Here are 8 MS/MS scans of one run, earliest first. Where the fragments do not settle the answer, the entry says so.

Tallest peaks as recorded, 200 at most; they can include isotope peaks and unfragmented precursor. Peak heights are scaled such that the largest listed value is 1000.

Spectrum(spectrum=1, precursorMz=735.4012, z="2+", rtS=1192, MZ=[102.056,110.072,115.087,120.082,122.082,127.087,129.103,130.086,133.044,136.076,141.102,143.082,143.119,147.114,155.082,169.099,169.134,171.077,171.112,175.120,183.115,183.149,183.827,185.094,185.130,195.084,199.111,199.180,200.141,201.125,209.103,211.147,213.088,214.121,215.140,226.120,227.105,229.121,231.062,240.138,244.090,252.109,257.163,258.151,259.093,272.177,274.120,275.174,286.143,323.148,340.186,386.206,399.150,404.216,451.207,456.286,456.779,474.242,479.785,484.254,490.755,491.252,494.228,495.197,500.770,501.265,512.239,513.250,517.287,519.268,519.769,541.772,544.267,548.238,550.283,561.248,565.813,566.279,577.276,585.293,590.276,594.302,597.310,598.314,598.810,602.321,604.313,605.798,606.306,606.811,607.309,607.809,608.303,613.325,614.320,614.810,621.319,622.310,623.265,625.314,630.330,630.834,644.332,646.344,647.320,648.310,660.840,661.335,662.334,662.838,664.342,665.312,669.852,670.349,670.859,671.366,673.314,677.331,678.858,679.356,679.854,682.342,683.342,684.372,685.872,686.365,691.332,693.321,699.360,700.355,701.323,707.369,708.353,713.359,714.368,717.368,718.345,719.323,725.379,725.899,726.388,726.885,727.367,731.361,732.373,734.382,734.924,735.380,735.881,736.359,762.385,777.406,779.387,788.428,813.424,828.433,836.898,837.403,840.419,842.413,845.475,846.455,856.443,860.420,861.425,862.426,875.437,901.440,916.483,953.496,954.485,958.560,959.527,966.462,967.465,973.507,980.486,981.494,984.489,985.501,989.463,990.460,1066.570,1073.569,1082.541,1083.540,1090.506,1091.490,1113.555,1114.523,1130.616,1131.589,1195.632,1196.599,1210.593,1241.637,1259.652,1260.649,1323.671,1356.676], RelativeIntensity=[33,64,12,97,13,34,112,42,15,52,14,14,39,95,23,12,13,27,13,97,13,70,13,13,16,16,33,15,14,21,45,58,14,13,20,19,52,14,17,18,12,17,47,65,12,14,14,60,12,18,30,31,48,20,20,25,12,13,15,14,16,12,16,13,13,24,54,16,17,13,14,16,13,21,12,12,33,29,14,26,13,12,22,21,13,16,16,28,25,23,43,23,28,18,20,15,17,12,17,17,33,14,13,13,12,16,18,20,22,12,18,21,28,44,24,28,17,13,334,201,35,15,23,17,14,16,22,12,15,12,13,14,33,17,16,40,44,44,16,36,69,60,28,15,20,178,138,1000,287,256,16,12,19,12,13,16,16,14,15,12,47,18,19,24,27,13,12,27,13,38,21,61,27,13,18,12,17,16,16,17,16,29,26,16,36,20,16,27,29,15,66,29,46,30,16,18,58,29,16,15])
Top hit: LPEGDLGK[Methyl]EIEQK
How sure: medium
Also possible: LPEGDLGKE[Methyl]IEQK (very low)
The site of the modification is ambiguous.
Marked peaks, assuming the first: y1 (147.114), y2 (275.174), y3 (404.216), y5 (646.344), y7 (845.475), y8 (958.560), y8++ (479.785), y9 (1073.569), y10 (1130.616), y10++ (565.813), y11 (1259.652), y11++ (630.330), y12++ (678.858), b2 (211.147), b3 (340.186), b5 (512.239), b6 (625.314), b7 (682.342), b9 (953.496), b10 (1066.570), b11 (1195.632), b12 (1323.671), b12++ (662.334), y1-H2O (129.103), y1-NH3 (130.086), y2-H2O (257.163), y3-H2O (386.206), y7-NH3 (828.433), y11-H2O (1241.637), y11-H2O++ (621.319), y12-H2O++ (669.852), y12-NH3++ (670.349), b5-H2O (494.228), b6-H2O (607.309), b7-H2O (664.342), a2 (183.149), precursor-H2O++ (726.388), LG-CO internal (143.119), LG internal (171.112), GK[Methyl] internal (200.141), DL-CO internal (201.125), PE internal (227.105), DL internal (229.121), GDL internal (286.143), PEGD internal (399.150), imm. E (102.056), y11++ iso1 (630.834), b12++ iso1 (662.838), y12++ iso1 (679.356), y12++ iso2 (679.854), precursor-H2O++ iso1 (726.885), y11 iso1 (1260.649)

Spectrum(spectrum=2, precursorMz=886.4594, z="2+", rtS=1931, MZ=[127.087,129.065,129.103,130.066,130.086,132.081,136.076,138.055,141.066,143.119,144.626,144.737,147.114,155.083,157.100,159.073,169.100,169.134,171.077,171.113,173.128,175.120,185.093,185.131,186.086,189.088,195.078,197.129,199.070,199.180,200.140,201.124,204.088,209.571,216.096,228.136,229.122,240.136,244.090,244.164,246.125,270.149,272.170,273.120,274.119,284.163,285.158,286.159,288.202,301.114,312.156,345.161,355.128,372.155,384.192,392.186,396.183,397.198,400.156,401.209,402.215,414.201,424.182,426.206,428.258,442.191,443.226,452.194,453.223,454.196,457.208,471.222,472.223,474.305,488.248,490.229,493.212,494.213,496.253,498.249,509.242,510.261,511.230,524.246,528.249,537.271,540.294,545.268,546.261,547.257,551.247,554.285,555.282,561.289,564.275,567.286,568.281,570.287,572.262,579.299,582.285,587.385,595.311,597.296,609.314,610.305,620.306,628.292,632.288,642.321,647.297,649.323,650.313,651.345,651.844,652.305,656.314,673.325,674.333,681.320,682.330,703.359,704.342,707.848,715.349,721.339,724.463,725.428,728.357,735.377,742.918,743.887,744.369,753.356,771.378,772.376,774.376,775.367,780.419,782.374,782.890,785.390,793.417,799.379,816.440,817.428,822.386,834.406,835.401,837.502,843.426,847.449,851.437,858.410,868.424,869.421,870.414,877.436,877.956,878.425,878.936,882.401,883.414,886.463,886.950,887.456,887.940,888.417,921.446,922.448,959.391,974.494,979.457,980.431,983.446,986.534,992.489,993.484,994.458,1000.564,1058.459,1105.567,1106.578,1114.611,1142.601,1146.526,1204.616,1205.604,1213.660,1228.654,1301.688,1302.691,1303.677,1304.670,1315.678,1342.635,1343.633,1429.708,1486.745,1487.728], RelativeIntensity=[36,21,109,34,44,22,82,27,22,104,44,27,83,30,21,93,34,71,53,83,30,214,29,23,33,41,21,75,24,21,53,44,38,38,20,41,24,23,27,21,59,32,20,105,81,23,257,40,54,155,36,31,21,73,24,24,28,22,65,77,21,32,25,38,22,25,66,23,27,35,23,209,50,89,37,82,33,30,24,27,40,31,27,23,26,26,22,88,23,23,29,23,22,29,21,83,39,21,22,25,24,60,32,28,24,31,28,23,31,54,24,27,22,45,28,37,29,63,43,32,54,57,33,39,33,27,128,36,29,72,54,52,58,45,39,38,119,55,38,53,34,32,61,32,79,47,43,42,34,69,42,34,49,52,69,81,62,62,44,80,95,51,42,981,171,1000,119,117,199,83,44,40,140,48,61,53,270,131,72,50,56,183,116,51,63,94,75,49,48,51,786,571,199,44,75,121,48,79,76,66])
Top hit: VANE[Carbamidomethyl]PVLAFTQGSPER
How sure: medium
Also possible: [Carbamidomethyl]-VANEPVLAFTQGSPER (very low)
The site of the modification is ambiguous.
Protein: Delta-1-pyrroline-5-carboxylate dehydrogenase, mitochondrial (ALDH4A1, P30038) | Location: 32-47 | Protein's organism: Homo sapiens
Marked peaks, assuming the first: y1 (175.120), y3 (401.209), y4 (488.248), y5 (545.268), y6 (673.325), y7 (774.376), y8 (921.446), y9 (992.489), y10 (1105.567), y11 (1204.616), y12 (1301.688), y12++ (651.345), y13 (1487.728), y13++ (744.369), b2 (171.113), b3 (285.158), b4 (471.222), b5 (568.281), b7 (780.419), y3-NH3 (384.192), y5-NH3 (528.249), y6-NH3 (656.314), y13-H2O++ (735.377), b4-NH3 (454.196), b5-NH3 (551.247), b6-H2O (649.323), b6-NH3 (650.313), a2 (143.119), a4 (443.226), precursor-H2O++ (877.436), precursor-NH3++ (877.956), QGS internal (273.120), ANE[Carbamidomethyl] internal (372.155), b3 iso1 (286.159), y3 iso1 (402.215), b4 iso1 (472.223), y12++ iso1 (651.844), y6 iso1 (674.333), y8 iso1 (922.448), y9 iso1 (993.484), y10 iso1 (1106.578), y12 iso1 (1302.691)

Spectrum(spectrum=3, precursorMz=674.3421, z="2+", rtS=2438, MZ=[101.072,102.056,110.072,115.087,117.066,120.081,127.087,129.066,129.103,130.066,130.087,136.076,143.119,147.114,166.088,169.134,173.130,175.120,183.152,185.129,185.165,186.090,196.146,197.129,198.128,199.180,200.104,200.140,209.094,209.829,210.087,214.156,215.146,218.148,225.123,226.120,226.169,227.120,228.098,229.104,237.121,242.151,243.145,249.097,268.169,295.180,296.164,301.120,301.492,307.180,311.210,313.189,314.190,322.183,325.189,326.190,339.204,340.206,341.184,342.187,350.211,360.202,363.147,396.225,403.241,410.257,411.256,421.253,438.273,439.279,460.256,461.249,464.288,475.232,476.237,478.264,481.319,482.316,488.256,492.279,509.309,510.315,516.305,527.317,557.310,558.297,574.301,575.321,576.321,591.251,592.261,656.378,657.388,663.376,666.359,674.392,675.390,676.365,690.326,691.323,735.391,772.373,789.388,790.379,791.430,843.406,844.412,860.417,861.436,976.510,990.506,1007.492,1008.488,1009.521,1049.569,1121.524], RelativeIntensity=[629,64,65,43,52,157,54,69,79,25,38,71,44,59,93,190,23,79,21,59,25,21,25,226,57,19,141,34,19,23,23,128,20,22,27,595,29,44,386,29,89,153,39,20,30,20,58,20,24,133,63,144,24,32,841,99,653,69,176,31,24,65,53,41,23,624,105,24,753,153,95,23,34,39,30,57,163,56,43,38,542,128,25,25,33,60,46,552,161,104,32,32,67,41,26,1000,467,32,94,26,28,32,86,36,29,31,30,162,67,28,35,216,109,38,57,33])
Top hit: [Formyl]-AQIFANTVDNAR
How sure: fairly high
Molecular formula: C57H90N18O20 | Calculated mass: 1346.6579 Da | Error: +8.7 ppm | Protein: Keratin, type I cytoskeletal 18 (KRT18, P05783) | Location: 138-149 | Protein's organism: Homo sapiens | Stretches of unproven order: A1-Q2, N6-T7, N10-A11
Marked peaks: y1 (175.120), y3 (360.202), y4 (475.232), y5 (574.301), y7 (789.388), y8 (860.417), y9 (1007.492), b2 (228.098), b3 (341.184), b4 (488.256), y3-H2O (342.187), y7-NH3 (772.373), y8-NH3 (843.406), b2-H2O (210.087), a2 (200.104), a3 (313.189), a4 (460.256), imm. Q (101.072), imm. F (120.081), a3 iso1 (314.190), y8-NH3 iso1 (844.412), y9 iso1 (1008.488)

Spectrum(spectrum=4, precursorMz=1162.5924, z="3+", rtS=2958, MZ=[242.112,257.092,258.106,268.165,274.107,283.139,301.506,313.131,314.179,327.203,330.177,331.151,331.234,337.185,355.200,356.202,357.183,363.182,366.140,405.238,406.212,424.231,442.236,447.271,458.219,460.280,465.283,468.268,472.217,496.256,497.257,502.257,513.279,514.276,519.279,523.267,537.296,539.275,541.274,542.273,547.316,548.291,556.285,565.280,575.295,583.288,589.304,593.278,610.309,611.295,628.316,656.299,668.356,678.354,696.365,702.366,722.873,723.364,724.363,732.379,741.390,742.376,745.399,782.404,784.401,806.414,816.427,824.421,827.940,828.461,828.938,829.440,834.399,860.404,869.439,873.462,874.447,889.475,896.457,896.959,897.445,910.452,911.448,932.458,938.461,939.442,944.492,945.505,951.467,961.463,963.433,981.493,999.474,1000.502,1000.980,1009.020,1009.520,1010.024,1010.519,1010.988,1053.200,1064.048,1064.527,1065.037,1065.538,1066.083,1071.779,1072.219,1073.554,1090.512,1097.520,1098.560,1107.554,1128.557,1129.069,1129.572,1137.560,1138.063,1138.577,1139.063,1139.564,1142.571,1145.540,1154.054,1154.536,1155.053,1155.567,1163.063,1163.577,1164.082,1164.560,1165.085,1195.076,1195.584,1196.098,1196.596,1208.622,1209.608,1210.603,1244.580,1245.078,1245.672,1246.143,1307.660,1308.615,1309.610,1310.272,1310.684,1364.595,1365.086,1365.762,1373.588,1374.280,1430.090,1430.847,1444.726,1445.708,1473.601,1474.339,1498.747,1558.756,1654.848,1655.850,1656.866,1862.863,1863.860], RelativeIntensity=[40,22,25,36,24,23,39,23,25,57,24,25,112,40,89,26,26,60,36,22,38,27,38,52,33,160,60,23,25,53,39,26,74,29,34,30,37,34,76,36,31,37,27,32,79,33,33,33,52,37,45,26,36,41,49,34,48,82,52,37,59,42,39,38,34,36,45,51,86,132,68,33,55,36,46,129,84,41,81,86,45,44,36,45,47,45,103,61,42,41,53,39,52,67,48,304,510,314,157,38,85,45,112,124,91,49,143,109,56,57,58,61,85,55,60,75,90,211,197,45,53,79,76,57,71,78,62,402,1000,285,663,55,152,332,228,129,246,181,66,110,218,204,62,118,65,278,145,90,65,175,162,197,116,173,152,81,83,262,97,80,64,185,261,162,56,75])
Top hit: WSGPLSLQEVDEQPQHPLHVTYAGAAVDELGK[Methyl]
How sure: low
Also possible: WSGPLSLQEVDEQPQHPLHVTYAGAAVDE[Methyl]LGK (very low)
The site of the modification is ambiguous.
Marked peaks, assuming the first: y3 (331.234), y4 (460.280), y5 (575.295), y7 (745.399), y8 (816.427), y9 (873.462), y10 (944.492), y11 (1107.554), y12 (1208.622), y13 (1307.660), y14 (1444.726), y14++ (722.873), y16 (1654.848), y16++ (827.940), y17++ (896.457), y19++ (1009.020), y21++ (1137.560), y22++ (1195.076), b5 (541.274), b6 (628.316), b7 (741.390), b8 (869.439), y11-NH3 (1090.512), y19-NH3++ (1000.502), y20-H2O++ (1064.048), y20-NH3++ (1064.527), y21-H2O++ (1128.557), b3-H2O (313.131), b5-H2O (523.267), b6-H2O (610.309), b7-H2O (723.364), b11-NH3 (1195.584), a5 (513.279), SGP internal (242.112), SLQE internal (458.219), PLSLQE internal (668.356), b5 iso1 (542.273), b7-H2O iso1 (724.363), y17++ iso1 (896.959), y19++ iso1 (1009.520), y19++ iso2 (1010.024), y19++ iso3 (1010.519), y20-NH3++ iso1 (1065.037), y20-NH3++ iso2 (1065.538), y21++ iso1 (1138.063), b11-NH3 iso1 (1196.596), y16 iso1 (1655.850), y16 iso2 (1656.866)

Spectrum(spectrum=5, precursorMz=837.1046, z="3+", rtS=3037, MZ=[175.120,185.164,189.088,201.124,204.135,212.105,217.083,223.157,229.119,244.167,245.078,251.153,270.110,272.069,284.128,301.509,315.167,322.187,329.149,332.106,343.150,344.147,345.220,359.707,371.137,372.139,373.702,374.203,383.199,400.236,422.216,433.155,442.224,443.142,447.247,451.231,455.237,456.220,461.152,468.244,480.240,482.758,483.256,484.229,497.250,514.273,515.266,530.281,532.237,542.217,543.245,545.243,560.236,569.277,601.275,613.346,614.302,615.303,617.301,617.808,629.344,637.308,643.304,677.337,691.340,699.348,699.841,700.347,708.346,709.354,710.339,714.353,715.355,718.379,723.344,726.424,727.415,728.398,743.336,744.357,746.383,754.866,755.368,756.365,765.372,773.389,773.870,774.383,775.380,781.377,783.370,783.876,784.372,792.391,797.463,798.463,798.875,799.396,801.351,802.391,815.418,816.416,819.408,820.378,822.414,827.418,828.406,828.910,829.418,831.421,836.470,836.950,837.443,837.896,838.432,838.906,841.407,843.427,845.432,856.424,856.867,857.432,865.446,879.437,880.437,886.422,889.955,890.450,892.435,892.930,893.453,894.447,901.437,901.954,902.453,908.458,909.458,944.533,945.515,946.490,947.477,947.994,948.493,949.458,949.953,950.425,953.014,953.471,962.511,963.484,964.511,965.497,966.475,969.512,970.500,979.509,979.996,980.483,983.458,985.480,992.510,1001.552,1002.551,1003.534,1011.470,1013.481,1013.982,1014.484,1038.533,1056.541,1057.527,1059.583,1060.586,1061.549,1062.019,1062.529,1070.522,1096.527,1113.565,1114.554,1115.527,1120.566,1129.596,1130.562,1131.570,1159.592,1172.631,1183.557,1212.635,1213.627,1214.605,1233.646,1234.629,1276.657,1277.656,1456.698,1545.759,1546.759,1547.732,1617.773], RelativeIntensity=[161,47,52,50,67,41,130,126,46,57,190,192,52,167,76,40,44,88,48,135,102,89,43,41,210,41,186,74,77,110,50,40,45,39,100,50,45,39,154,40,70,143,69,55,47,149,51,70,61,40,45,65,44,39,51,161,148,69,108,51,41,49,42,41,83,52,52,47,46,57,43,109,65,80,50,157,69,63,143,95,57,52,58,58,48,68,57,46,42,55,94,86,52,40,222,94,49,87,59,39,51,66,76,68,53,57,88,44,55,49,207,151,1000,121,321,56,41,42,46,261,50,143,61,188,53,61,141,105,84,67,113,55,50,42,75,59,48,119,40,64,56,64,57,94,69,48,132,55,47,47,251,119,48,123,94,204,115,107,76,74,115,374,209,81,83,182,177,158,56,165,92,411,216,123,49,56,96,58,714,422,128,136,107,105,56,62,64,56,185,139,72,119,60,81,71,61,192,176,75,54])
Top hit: HLISTH[Carbamidomethyl]FAPGDFQGFALVNPQR
How sure: medium
Marked peaks: y1 (175.120), y3 (400.236), y4 (514.273), y5 (613.346), y6 (726.424), y7 (797.463), y8 (944.533), y9 (1001.552), y10 (1129.596), y11 (1276.657), y14 (1545.759), y14++ (773.389), b2 (251.153), b6 (746.383), b6++ (373.702), b7 (893.453), b8 (964.511), b8++ (482.758), b9 (1061.549), b11++ (617.301), b13++ (754.866), b14++ (783.370), b16++ (892.435), y3-NH3 (383.199), y4-NH3 (497.250), y17-H2O++ (970.500), b6-H2O (728.398), b8-H2O (946.490), b14-H2O (1547.732), b14-H2O++ (774.383), b21-NH3++ (1159.592), a2 (223.157), precursor-NH3+++ (831.421), PGD internal (270.110), b6++ iso1 (374.203), b8++ iso1 (483.256), b11++ iso1 (617.808), b13++ iso1 (755.368), b14++ iso1 (783.876), b14++ iso2 (784.372), y7 iso1 (798.463), b16++ iso1 (892.930), y9 iso1 (1002.551), y11 iso1 (1277.656), y14 iso1 (1546.759)

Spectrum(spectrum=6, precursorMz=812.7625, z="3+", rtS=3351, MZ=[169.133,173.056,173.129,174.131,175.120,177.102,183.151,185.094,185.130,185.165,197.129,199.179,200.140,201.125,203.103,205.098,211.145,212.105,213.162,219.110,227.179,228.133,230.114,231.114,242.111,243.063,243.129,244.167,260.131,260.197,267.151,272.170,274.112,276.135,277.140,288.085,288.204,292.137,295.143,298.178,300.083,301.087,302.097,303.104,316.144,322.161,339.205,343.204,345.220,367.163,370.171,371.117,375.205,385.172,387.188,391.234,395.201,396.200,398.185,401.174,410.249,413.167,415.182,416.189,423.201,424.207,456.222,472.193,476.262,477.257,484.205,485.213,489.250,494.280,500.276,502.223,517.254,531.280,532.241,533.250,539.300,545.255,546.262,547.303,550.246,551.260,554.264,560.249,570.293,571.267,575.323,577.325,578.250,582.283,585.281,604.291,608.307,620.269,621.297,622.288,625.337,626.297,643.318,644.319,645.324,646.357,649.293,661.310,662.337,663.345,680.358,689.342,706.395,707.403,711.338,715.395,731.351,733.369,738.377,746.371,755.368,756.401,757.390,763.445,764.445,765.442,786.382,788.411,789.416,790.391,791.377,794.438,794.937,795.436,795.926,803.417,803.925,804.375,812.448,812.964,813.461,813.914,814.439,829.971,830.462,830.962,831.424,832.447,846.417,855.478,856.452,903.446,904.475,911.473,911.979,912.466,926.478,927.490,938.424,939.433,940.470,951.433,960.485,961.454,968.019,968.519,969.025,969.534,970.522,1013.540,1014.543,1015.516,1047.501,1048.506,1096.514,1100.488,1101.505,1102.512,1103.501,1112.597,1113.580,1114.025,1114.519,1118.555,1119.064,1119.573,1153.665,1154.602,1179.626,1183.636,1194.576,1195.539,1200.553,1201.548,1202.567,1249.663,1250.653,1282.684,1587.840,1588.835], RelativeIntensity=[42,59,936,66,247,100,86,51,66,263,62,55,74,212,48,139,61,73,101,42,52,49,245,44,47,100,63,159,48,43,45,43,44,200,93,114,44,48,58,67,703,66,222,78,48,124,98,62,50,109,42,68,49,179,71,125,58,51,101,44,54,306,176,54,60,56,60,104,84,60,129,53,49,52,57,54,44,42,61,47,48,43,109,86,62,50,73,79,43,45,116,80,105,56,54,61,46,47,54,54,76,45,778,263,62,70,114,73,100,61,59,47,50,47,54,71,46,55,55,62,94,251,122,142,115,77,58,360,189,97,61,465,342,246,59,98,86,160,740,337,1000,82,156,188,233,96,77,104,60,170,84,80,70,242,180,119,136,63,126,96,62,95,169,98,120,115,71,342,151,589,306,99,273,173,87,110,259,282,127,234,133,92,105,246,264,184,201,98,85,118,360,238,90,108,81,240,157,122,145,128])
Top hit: SIN[Deamidated]GELYAPLQHVSAVLPGGAADR
How sure: fairly high
Molecular formula: C107H170N30O35 | Calculated mass: 2435.2445 Da | Error: +8.7 ppm | Protein: Sorting nexin-27 (SNX27, Q96L92) | Location: 69-92 | Protein's organism: Homo sapiens | Stretches of unproven order: S1-I2, G4-E5, Y7-A8, P9-Q11, S14-A15, G20-D23
Marked peaks: y1 (175.120), y5 (489.250), y6 (546.262), y7 (643.318), y7++ (322.161), y8 (756.401), y9 (855.478), y11 (1013.540), y12 (1112.597), y13 (1249.663), y13++ (625.337), y16 (1587.840), y16++ (794.438), y18++ (911.473), y19++ (968.019), y22++ (1118.555), b2 (201.125), b3 (316.144), b5 (502.223), y7-NH3 (626.297), y8-H2O (738.377), y14-H2O++ (680.358), b5-H2O (484.205), a2 (173.129), PGG internal (212.105), N[Deamidated]GE internal (302.097), PLQ internal (339.205), HVSA internal (395.201), IN[Deamidated]GE internal (415.182), PLQH internal (476.262), a2 iso1 (174.131), IN[Deamidated]GE internal iso1 (416.189), b5-H2O iso1 (485.213), y7 iso1 (644.319), y7 iso2 (645.324), y16++ iso1 (794.937), y16++ iso2 (795.436), y18++ iso1 (911.979), y19++ iso1 (968.519), y19++ iso2 (969.025), y11 iso1 (1014.543), y22++ iso1 (1119.064), y22++ iso2 (1119.573), y16 iso1 (1588.835)

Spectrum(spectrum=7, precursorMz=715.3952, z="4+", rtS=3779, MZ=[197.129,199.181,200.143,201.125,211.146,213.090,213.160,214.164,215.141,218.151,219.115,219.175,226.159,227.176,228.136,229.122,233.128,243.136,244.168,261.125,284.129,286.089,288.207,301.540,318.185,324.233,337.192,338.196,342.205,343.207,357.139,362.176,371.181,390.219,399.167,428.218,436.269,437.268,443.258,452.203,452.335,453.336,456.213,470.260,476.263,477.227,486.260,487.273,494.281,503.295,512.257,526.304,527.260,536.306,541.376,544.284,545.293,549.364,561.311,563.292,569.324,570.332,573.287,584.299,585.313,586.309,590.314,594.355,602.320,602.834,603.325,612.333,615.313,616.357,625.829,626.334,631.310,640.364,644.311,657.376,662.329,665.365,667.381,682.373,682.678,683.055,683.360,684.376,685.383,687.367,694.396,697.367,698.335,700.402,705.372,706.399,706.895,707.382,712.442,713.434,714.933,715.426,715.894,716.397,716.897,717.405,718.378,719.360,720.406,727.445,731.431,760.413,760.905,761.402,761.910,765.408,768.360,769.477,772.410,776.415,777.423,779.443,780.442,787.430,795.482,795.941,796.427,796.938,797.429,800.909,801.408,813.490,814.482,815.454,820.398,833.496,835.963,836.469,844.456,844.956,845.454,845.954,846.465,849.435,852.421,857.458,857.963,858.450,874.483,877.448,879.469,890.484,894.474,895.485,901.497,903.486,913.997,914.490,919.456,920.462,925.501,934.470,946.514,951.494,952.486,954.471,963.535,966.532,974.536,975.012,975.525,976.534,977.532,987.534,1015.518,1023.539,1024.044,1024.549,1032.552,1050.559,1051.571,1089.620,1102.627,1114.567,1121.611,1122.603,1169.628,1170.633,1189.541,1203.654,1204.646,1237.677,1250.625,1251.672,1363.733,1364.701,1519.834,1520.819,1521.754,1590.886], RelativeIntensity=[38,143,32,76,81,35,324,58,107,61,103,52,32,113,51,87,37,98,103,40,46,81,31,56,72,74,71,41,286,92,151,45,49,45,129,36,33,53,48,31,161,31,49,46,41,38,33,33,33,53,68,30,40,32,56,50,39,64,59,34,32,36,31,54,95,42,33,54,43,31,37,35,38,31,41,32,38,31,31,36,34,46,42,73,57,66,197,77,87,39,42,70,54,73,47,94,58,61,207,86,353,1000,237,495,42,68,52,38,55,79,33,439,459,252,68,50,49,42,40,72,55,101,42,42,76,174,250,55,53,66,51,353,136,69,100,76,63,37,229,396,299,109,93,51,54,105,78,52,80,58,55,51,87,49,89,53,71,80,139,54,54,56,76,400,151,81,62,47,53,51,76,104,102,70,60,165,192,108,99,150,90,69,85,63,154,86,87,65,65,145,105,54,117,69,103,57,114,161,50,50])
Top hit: KPLLPYTPGSDVAGVIEAVGDNASAFK[Methyl]K
How sure: very low
Marked peaks: y5 (594.355), y7 (779.443), y7++ (390.219), y8 (894.474), y9 (951.494), y10 (1050.559), y11 (1121.611), y11++ (561.311), y12 (1250.625), y12++ (625.829), y13 (1363.733), y13++ (682.373), y15 (1519.834), y15++ (760.413), y16 (1590.886), y16++ (795.941), y18+++ (602.320), y19++ (946.514), y20++ (975.012), y21++ (1023.539), y21+++ (682.678), b2 (226.159), b6 (712.442), b7 (813.490), b11 (1169.628), b11++ (585.313), y8-NH3 (877.448), y9-NH3 (934.470), y10-H2O (1032.552), y16-NH3++ (787.430), b4-NH3++ (218.151), b7-H2O (795.482), b12-NH3 (1251.672), b16-NH3++ (796.427), b20-NH3++ (974.536), VAG internal (228.136), PLL internal (324.233), VIE internal (342.205), PGSD internal (357.139), PGSDV internal (456.213), VIE internal iso1 (343.207), y12++ iso1 (626.334), y7 iso1 (780.442), y8 iso1 (895.485), y21++ iso1 (1024.044), y21++ iso2 (1024.549), y10 iso1 (1051.571), b11 iso1 (1170.633)

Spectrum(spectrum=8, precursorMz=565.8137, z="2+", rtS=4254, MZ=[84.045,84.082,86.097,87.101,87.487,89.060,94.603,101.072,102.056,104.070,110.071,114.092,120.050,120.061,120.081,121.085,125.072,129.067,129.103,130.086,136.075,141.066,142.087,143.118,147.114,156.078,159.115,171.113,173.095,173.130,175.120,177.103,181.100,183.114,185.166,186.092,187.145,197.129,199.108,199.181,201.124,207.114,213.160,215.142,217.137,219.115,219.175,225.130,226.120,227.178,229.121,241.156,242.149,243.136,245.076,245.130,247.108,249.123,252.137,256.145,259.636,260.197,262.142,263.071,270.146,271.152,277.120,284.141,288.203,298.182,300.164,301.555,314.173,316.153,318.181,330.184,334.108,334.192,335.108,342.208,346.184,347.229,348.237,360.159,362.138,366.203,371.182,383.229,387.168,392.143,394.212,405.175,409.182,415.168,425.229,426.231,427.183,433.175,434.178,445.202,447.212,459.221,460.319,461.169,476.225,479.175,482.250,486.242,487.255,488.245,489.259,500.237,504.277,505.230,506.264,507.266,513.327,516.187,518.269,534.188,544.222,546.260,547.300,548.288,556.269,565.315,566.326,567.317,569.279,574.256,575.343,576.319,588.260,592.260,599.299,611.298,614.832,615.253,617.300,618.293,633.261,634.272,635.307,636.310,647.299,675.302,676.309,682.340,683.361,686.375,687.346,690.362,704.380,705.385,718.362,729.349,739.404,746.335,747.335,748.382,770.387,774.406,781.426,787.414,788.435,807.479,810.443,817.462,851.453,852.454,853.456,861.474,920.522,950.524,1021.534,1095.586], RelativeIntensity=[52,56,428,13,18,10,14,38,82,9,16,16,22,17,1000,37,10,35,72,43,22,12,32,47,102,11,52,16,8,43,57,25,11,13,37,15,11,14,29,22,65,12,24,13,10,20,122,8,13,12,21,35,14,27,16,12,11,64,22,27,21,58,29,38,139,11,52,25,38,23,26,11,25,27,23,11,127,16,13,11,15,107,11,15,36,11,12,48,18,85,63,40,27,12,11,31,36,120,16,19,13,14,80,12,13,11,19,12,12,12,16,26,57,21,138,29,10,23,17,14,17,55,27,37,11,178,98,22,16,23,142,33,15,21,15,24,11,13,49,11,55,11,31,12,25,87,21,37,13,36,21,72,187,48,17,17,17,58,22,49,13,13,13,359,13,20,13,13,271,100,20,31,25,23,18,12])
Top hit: [Formyl]-LQLLEPFDK
How sure: medium
Marked peaks: y1 (147.114), y2 (262.142), y4 (506.264), y5 (635.307), y7 (861.474), b1 (142.087), b2 (270.146), b3 (383.229), y1-H2O (129.103), y1-NH3 (130.086), y5-H2O (617.300), b2-H2O (252.137), b3-NH3 (366.203), a1 (114.092), a2 (242.149), PFD internal (360.159), LEPF internal (487.255), imm. E-H2O (84.045), imm. K-NH3 (84.082), imm. L/I (86.097), imm. Q (101.072), imm. E (102.056), imm. F (120.081), imm. L/I iso1 (87.101), imm. F iso1 (121.085), b2 iso1 (271.152), y4 iso1 (507.266), y5 iso1 (636.310)

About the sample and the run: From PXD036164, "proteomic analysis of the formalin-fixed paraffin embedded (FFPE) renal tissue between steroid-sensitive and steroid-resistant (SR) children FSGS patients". Derived from Homo sapiens. Sample details: material: kidney biopsy, formalin-fixed paraffin-embedded; clinical group: focal segmental glomerulosclerosis (children). The protease here was trypsin. The instrument was Q Exactive HF, and the fragmentation method was HCD.